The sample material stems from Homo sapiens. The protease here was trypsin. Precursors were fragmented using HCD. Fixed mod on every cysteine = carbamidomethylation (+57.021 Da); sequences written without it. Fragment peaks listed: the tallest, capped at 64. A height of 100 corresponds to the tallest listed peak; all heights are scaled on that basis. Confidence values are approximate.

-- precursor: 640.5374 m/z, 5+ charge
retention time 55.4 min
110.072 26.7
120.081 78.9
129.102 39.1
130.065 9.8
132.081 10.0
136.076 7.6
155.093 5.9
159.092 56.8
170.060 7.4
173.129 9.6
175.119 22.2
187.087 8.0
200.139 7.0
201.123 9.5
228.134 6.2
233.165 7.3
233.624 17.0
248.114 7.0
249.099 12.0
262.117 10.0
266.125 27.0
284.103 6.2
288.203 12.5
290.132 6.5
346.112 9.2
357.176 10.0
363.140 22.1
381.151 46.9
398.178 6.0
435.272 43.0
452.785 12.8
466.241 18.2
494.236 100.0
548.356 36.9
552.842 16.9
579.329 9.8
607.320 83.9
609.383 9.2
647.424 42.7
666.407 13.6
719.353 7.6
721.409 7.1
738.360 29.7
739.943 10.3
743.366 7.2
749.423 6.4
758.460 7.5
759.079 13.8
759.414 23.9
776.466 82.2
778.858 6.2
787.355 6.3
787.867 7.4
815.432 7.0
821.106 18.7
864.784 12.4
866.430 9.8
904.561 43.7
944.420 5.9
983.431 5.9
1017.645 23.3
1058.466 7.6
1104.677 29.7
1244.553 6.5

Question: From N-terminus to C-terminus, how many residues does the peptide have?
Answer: It has 25 residues.

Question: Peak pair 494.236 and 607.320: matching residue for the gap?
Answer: Gap of 113.084 observed, consistent with residue mass 113.084 for leucine or isoleucine (L/I).

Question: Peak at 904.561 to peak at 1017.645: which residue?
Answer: Gap 113.084: leucine or isoleucine (L/I), residue mass 113.084.

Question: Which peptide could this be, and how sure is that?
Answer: HQDILMWNYRDTFFNLSLKEVLFLR [99%]

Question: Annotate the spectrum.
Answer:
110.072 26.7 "imm. H"
120.081 78.9 "imm. F"
129.102 39.1 "none"
130.065 9.8 "none"
132.081 10.0 "none"
136.076 7.6 "imm. Y"
155.093 5.9 "none"
159.092 56.8 "imm. W"
170.060 7.4 "none"
173.129 9.6 "LS-CO internal"
175.119 22.2 "y1"
187.087 8.0 "none"
200.139 7.0 "NL-CO internal"
201.123 9.5 "LS internal"
228.134 6.2 "NL internal"
233.165 7.3 "none"
233.624 17.0 "none"
248.114 7.0 "b2-H2O"
249.099 12.0 "b2-NH3"
262.117 10.0 "FN internal"
266.125 27.0 "b2"
284.103 6.2 "none"
288.203 12.5 "y2"
290.132 6.5 "none"
346.112 9.2 "none"
357.176 10.0 "QDI internal"
363.140 22.1 "b3-H2O"
381.151 46.9 "b3"
398.178 6.0 "none"
435.272 43.0 "y3"
452.785 12.8 "y7 2+"
466.241 18.2 "a4"
494.236 100.0 "b4"
548.356 36.9 "y4"
552.842 16.9 "y9 2+"
579.329 9.8 "a5"
607.320 83.9 "b5"
609.383 9.2 "y10 2+"
647.424 42.7 "y5"
666.407 13.6 "y11 2+"
719.353 7.6 "none"
721.409 7.1 "none"
738.360 29.7 "b6"
739.943 10.3 "y12 2+"
743.366 7.2 "none"
749.423 6.4 "none"
758.460 7.5 "y6-H2O"
759.079 13.8 "y18 3+"
759.414 23.9 "y18 3+ isotope"
776.466 82.2 "y6"
778.858 6.2 "b12-NH3 2+"
787.355 6.3 "none"
787.867 7.4 "none"
815.432 7.0 "none"
821.106 18.7 "y19 3+"
864.784 12.4 "y20 3+"
866.430 9.8 "none"
904.561 43.7 "y7"
944.420 5.9 "none"
983.431 5.9 "none"
1017.645 23.3 "y8"
1058.466 7.6 "none"
1104.677 29.7 "y9"
1244.553 6.5 "none"